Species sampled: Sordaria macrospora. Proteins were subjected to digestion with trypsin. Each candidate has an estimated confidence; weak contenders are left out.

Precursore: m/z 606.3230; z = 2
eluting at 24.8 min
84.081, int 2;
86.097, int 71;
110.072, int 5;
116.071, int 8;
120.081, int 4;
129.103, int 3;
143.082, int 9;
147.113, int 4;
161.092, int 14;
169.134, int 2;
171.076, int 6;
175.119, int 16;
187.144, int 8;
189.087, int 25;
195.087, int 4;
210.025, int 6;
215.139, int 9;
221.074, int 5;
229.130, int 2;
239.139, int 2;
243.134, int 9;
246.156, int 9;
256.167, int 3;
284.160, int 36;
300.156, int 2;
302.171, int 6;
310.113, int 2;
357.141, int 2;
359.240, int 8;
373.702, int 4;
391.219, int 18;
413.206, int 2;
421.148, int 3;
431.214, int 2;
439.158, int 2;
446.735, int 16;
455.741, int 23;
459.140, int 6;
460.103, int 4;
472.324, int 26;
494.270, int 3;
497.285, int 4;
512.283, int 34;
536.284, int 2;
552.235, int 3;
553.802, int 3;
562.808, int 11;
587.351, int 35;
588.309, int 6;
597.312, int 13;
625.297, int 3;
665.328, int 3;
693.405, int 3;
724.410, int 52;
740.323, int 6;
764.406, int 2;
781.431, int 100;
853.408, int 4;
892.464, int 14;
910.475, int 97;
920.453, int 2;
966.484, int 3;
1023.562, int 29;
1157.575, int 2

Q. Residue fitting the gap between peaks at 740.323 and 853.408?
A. Measured gap 113.085 versus residue mass 113.084: a match to leucine or isoleucine (L/I).

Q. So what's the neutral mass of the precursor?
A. Neutral mass: 1210.631 Da; formula: (m/z − 1.00728) × 2.

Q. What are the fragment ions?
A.
781.431 y7
910.475 y8
86.097 imm(L/I)
724.410 y6
284.160 b3-18
587.351 y5
512.283 y9^2
1023.562 y9
472.324 y4
189.087 b2
455.741 y8^2
391.219 y7^2
446.735 y8-18^2
175.119 y1
892.464 y8-18
161.092 a2
597.312 prec-18^2
562.808 y10^2
215.139 internal TI
246.156 y2
243.134 internal IE
359.240 y3
187.144 internal TI-28
171.076 b2-18
302.171 b3
740.323 b7
110.072 imm(H)
853.408 b8
195.087 internal GH
966.484 b9
553.802 y10-18^2
625.297 b6
310.113 internal GHD
431.214 b4
413.206 b4-18
764.406 y7-17
300.156 internal IEG
229.130 y2-17
439.158 internal EGHD

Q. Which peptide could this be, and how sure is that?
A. STIEGHDLLAR
Estimated confidence: 99%

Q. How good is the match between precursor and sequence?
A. Theoretical m/z = 606.3226, thus error = +0.7 ppm.

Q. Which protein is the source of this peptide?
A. uS12 prolyl 3,4-dihydroxylase (SMACR_00456, A0A8S8ZSL8), residues 451 to 461.

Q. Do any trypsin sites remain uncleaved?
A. No site was missed.